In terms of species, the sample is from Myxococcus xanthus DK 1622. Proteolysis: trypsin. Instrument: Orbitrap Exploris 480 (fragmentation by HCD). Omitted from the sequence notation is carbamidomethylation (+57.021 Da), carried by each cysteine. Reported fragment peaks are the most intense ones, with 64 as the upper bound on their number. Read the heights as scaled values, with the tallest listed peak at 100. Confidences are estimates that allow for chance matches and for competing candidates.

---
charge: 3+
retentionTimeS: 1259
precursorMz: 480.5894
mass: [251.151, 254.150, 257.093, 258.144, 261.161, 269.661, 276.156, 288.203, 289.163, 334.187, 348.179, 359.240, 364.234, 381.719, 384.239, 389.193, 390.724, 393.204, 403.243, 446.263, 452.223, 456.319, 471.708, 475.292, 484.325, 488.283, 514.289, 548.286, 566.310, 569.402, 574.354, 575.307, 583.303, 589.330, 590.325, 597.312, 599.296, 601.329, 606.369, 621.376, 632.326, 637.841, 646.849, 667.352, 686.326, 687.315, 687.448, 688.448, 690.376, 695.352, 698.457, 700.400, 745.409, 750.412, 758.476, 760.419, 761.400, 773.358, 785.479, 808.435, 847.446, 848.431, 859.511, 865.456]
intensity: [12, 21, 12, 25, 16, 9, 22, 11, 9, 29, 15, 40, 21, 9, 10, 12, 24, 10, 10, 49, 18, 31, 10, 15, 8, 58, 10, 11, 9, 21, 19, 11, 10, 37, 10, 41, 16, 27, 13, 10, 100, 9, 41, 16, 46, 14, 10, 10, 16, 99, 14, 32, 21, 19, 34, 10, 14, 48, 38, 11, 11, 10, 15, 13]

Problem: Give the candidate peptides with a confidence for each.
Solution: FVRYELGEGIEK (confident)

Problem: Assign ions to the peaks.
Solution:
258.14,y2-H2O
276.16,y2
348.18,b5 2+
403.24,b3
446.26,y4
548.29,int(VRYE)
566.31,b4
575.31,y5
597.31,y10 2+
632.33,y6
637.84,y11-H2O 2+
646.85,y11 2+
667.35,a5
695.35,b5
745.41,y7
808.44,b6
847.45,b7-H2O
848.43,b7-NH3
865.46,b7
Further peaks fit a co-eluting peptide: LLHLSGETTEALR, charge 3, m/z 480.60; its peaks: y2 288.20, y3 359.24, b3 364.23, y4 488.28, y5 589.33, b6 621.38, y6 690.38, b7 750.41